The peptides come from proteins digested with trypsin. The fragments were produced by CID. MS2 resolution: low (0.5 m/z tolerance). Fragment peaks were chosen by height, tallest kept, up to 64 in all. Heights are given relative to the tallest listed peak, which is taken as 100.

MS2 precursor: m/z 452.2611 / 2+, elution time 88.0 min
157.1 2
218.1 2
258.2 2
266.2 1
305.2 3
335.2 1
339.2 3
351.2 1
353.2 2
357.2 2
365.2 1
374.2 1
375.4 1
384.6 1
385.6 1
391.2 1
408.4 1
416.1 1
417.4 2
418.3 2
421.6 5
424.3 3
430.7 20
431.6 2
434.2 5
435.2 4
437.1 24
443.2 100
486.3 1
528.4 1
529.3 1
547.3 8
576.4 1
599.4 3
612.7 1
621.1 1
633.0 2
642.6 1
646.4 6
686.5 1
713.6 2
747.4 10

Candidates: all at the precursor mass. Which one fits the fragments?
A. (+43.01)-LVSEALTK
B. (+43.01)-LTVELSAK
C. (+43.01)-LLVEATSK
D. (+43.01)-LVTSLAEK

Choice B ((+43.01)-LTVELSAK).

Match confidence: 0.90
Ions assigned:
- y3, 305.2
- y5, 547.3
- y6, 646.4
- y7, 747.4
- b2, 258.2
- b3, 357.2
- b5, 599.4
- b3-H2O, 339.2
- p-H2O 2+, 443.2